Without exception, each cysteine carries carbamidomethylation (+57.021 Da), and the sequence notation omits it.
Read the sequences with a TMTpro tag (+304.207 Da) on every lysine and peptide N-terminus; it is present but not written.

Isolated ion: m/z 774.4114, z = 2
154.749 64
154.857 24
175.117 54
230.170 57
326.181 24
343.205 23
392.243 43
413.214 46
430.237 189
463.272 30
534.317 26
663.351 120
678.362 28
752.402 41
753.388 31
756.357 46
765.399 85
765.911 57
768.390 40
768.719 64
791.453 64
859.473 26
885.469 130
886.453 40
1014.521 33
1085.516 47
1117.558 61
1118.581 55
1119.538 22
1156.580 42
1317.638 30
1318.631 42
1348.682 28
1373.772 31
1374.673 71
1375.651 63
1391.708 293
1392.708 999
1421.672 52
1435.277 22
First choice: SAAEPVASTPASR [0.99]
PTMs: only the fixed ones; Calculated monoisotopic mass: 1546.8276 Da; Share of listed intensity explained: 29%; Bond coverage: 7 of 12; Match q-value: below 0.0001; Observed mass: 1546.808 Da
Assignments:
154.749 64 ?
154.857 24 ?
175.117 54 y1
230.170 57 ?
326.181 24 ?
343.205 23 ?
392.243 43 b1
413.214 46 y4-NH3
430.237 189 y4
463.272 30 b2
534.317 26 b3
663.351 120 b4
678.362 28 ?
752.402 41 ?
753.388 31 ?
756.357 46 ?
765.399 85 parent-H2O^2+
765.911 57 parent-NH3^2+
768.390 40 ?
768.719 64 ?
791.453 64 ?
859.473 26 b6
885.469 130 y9
886.453 40 ?
1014.521 33 y10
1085.516 47 ?
1117.558 61 ?
1118.581 55 b9
1119.538 22 ?
1156.580 42 y12
1317.638 30 ?
1318.631 42 ?
1348.682 28 ?
1373.772 31 ?
1374.673 71 ?
1375.651 63 ?
1391.708 293 ?
1392.708 999 ?
1421.672 52 ?
1435.277 22 ?

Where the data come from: Species listed for the study: Homo sapiens and Bos taurus. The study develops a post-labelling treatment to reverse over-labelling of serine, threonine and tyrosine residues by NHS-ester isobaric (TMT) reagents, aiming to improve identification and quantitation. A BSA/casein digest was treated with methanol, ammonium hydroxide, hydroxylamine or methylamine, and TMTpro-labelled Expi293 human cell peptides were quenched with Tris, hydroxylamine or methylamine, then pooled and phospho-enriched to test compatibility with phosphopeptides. Digestion was done with trypsin. Instrument: Orbitrap Ascend; fragmentation: HCD.